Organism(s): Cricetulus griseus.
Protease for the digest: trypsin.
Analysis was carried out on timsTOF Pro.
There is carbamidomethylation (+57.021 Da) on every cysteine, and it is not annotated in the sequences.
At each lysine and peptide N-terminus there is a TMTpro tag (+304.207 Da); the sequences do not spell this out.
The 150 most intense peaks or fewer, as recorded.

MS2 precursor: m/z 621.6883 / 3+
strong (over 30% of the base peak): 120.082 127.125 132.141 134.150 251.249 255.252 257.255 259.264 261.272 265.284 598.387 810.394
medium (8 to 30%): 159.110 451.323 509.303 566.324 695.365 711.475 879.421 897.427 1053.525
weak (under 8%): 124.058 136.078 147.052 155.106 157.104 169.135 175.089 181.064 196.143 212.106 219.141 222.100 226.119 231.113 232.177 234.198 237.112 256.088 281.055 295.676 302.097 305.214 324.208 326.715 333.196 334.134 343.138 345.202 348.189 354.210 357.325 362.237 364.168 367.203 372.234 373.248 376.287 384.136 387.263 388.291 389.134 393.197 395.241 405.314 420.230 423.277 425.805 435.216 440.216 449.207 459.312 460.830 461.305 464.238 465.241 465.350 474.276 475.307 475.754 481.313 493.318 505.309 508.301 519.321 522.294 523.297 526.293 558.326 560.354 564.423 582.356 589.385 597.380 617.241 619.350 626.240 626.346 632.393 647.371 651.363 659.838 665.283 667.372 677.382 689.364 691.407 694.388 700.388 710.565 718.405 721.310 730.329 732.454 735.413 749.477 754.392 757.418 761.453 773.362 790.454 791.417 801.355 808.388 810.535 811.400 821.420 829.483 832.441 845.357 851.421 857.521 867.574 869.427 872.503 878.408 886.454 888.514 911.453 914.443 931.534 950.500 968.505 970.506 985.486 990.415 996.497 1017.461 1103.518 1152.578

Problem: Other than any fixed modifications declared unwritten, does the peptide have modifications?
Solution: The answer is no.

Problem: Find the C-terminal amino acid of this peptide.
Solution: Lysine, i.e. K.

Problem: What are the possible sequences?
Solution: GFGEDSVGVIFK (very high)

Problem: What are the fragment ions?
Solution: 120.082 -> imm(F); 127.125 -> reporter; 132.141 -> reporter; 134.150 -> reporter; 302.097 -> internal-GED; 305.214 -> tag ion; 362.237 -> b1; 451.323 -> y1; 475.307 -> y6-NH3++; 481.313 -> a2; 509.303 -> b2; 566.324 -> b3; 598.387 -> y2; 667.372 -> a4; 695.365 -> b4; 711.475 -> y3; 810.394 -> b5; 810.535 -> y4; 811.400 -> b5 isotope; 867.574 -> y5; 869.427 -> a6; 879.421 -> b6-H2O; 897.427 -> b6; 968.505 -> a7; 996.497 -> b7; 1053.525 -> b8; 1152.578 -> b9

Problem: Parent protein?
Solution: Phosphatidylinositol 4,5-bisphosphate 3-kinase catalytic subunit beta isoform (H671_4g12029, A0A061I7L5), residues 794 to 805 (other genes whose proteins hold it: 2).